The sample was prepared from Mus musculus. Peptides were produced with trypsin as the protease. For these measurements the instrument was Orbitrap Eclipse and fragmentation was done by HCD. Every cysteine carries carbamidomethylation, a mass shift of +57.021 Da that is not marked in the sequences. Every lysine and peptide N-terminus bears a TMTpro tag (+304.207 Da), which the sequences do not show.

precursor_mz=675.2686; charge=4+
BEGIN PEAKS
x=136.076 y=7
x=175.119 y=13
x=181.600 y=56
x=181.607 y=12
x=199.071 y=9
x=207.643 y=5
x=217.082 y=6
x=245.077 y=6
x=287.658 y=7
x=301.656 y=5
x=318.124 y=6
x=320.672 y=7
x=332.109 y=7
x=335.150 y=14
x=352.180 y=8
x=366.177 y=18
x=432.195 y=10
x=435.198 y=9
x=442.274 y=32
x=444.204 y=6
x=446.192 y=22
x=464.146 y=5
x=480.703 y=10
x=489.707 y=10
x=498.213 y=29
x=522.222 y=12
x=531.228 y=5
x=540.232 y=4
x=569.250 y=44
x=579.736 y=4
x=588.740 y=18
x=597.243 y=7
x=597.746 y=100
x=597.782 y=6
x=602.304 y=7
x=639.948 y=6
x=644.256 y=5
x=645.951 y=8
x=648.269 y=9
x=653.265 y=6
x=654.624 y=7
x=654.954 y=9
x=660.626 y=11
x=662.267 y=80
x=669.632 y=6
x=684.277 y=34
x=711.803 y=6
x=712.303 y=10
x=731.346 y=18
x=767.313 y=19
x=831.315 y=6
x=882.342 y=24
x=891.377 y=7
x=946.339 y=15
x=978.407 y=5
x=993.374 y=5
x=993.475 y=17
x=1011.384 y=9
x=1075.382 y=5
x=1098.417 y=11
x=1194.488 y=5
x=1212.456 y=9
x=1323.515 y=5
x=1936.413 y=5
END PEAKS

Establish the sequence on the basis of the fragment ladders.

Taking the precursor at m/z 675.2686 with its charge of 4+, we get a neutral mass of 2697.045 Da.

Series: y; read from: C-terminus; start: water plus a proton (19.018):
y1 175.119: +156.101 = R
y2 335.150: +160.031 = C(+57.02)
y3 498.213: +163.063 = Y
y4 569.250: +71.037 = A
y5 684.277: +115.027 = D
y6 831.315: +147.038 = M(+15.99)
y7 946.339: +115.024 = D
y8 1075.382: +129.043 = E
MH+ - last y ion: 1622.67 = an unread stretch

Reading from the N-terminal end, the b series starts at a proton (1.007):
b1 442.274: +441.267 = H with the terminal +304.21
b2 602.304: +160.030 = C(+57.02)
b3 731.346: +129.042 = E
b4 891.377: +160.031 = C(+57.02)
b5 978.407: +87.030 = S
b7 1194.488: +216.081 = a gap consistent with D + T, or E + S

Given the precursor mass, the b ion at 1194.488 and the y ion at 1075.382 break bonds that are 429.19 apart: an unread stretch

Partial sequence: HCECS(216.081 Da)(429.19 Da)EDM(ox)DAYCR.

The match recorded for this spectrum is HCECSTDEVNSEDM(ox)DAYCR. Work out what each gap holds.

The gap of 216.081 is TD, calculated 216.075.
The gap of 429.19 is EVNS, calculated 429.186.
The whole peptide comes to 2697.037 Da, against 2697.045 measured.

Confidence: 99%
Fragment matches:
  597.746 b7++
  662.267 b8++
  569.250 y4+
  684.277 y5+
  442.274 b1+
  498.213 y3+
  882.342 y7-CH4SO+
  446.192 b4++
  767.313 y6-CH4SO+
  588.740 b7-H2O++
  731.346 b3+
  366.177 b3++
  946.339 y7+
  335.150 y2+
  175.119 y1+
  1098.417 y9-CH4SO+
  480.703 b5-H2O++
  712.303 b9++ 13C
  489.707 b5++
  1212.456 y10-CH4SO+
  1011.384 y8-CH4SO+
  199.071 int TD-H2O
  891.377 b4+
  602.304 b2+
  136.076 Imm-Y
  332.109 int SED
  831.315 y6+
  711.803 b9++
  318.124 y2-NH3+
  245.077 int DE
  217.082 int TD
  653.265 b8-H2O++
  1075.382 y8+
  978.407 b5+
  531.228 b6-H2O++
  464.146 int CSTD
  301.656 b2++
  1194.488 b7+
  540.232 b6++